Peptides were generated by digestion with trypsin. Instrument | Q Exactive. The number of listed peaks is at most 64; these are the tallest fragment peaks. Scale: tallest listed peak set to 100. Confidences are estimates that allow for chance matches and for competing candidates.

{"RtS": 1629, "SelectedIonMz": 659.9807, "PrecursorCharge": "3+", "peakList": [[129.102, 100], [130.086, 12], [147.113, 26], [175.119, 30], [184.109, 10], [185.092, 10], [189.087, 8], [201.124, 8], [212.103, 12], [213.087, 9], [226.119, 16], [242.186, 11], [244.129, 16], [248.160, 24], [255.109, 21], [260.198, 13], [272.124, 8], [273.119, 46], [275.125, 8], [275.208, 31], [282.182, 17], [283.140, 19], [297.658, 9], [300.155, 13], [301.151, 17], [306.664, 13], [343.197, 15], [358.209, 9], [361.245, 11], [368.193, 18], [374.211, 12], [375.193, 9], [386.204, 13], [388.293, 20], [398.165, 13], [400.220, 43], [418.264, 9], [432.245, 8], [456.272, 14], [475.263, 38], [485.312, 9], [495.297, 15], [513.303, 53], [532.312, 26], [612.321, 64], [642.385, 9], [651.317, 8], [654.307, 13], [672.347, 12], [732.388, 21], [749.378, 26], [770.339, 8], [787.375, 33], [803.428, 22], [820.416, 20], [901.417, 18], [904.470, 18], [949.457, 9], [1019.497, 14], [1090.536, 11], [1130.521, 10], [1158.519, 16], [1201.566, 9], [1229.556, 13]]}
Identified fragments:
y1 +R: 175.119
y3 +AQ: 374.211
y4 +T: 475.263
y5 +H: 612.321
y5^2+: 306.664
y6 +H: 749.378
y6^2+: 375.193
y7 +A: 820.416
y8 +E: 949.457
b3 +RWL: 456.272
b5 +SE: 672.347
b6 +D: 787.375
b7 +N: 901.417
b9 +QE: 1158.519
b10 +A: 1229.556
y5-18^2+: 297.658
a9: 1130.521
a10: 1201.566
precursor-17^3+: 654.307
int(TAQ-18): 283.140
int(TAQ): 301.151
Possible sequences:
1. RWLSEDNQEAHHTAQR, probability 99%
PTMs: none; Formula: C82H124N30O28; Monoisotopic mass: 1976.9201 Da; Bond coverage: 11 of 15; Peptide ends: one end was not made by the enzyme